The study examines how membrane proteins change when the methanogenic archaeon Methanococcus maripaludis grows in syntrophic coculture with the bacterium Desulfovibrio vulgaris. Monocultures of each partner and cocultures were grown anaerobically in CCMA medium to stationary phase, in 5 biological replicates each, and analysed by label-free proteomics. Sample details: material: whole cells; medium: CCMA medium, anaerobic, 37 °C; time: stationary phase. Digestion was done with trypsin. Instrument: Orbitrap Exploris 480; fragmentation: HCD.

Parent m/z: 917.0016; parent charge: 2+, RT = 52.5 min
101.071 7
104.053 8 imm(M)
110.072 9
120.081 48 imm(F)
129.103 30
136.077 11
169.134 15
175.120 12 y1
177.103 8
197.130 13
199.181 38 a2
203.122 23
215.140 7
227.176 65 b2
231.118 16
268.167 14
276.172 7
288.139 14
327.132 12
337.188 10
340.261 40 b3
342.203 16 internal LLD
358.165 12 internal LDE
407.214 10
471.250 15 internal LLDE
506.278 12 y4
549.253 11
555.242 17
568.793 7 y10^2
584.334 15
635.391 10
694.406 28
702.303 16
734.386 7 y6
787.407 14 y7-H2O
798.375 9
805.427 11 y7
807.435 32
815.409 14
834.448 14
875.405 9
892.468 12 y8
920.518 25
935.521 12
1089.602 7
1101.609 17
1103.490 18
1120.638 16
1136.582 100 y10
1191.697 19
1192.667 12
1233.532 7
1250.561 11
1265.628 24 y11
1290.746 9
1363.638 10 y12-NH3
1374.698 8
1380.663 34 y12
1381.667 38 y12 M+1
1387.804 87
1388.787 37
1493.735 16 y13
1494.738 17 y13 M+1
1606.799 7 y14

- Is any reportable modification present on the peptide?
  Negative.

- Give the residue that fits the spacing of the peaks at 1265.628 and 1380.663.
  gap=115.035; residue=aspartate (D); residue mass=115.027

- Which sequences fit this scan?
  ILLLDEPFSALDMISR
Posterior probability: 99%
Further peaks fit a co-eluting peptide: MVGFNPDNIDFIPVASLLGDNVFKK/3 at m/z 917.49, with 231.118: b2, 288.139: b3, 549.253: b5, 635.391: y5, 807.435: y7, 920.518: y8, 1103.490: b10, 1120.638: y10, 1250.561: b11, 1290.746: y12, 1387.804: y13